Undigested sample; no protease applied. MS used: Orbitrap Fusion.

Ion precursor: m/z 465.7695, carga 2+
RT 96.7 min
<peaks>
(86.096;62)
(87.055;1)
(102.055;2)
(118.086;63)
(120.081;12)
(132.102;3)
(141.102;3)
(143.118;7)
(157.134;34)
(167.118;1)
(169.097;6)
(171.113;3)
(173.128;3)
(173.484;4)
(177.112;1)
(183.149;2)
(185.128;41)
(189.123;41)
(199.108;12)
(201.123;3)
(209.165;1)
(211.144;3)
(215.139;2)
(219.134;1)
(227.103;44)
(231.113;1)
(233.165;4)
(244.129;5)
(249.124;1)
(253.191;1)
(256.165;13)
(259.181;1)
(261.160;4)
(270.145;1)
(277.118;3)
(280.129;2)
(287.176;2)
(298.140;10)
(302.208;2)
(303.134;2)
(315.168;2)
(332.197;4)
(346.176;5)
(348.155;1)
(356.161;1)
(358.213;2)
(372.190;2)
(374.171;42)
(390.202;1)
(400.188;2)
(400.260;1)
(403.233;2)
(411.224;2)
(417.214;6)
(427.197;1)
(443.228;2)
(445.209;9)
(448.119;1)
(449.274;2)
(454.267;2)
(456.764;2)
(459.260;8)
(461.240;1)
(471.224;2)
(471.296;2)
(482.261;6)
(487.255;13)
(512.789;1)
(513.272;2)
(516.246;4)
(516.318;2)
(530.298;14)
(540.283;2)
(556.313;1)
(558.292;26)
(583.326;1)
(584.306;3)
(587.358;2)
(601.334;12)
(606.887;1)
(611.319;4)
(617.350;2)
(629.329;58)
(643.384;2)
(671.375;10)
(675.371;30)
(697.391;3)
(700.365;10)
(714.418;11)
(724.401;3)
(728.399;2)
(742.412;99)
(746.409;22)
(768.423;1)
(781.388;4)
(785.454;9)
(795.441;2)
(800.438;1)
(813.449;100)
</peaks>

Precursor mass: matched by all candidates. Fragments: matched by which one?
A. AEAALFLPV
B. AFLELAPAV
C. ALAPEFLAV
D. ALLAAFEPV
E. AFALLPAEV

Pick C, ALAPEFLAV. Matched b and y fragment ions: 3 for A, 6 for B, 12 for C, 6 for D and 4 for E.

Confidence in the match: 0.99
Labelled peaks: y1 = 118.086 | y2 = 189.123 | y3 = 302.208 | y4 = 449.274 | y6 = 675.371 | y7 = 746.409 | b2 = 185.128 | b3 = 256.165 | b5 = 482.261 | b6 = 629.329 | b7 = 742.412 | b8 = 813.449 | y2-H2O = 171.113 | y7-H2O = 728.399 | b2-H2O = 167.118 | b6-H2O = 611.319 | b7-H2O = 724.401 | b8-H2O = 795.441 | a2 = 157.134 | a5 = 454.267 | a6 = 601.334 | a7 = 714.418 | a8 = 785.454 | precursor-H2O++ = 456.764 | internal AP-CO = 141.102 | internal AP = 169.097 | internal PE-CO = 199.108 | internal PE = 227.103 | internal FL-CO = 233.165 | internal EF-CO = 249.124 | internal FL = 261.160 | internal EF = 277.118 | internal APE-H2O = 280.129 | internal APE = 298.140 | internal FLA = 332.197 | internal PEF-H2O = 356.161 | internal EFL-H2O = 372.190 | internal PEF = 374.171 | internal EFL = 390.202 | internal LAPE = 411.224 | internal APEF = 445.209 | internal EFLA = 461.240 | internal PEFL = 487.255 | internal PEFLA = 558.292 | imm L/I = 86.096 | imm E = 102.055 | imm F = 120.081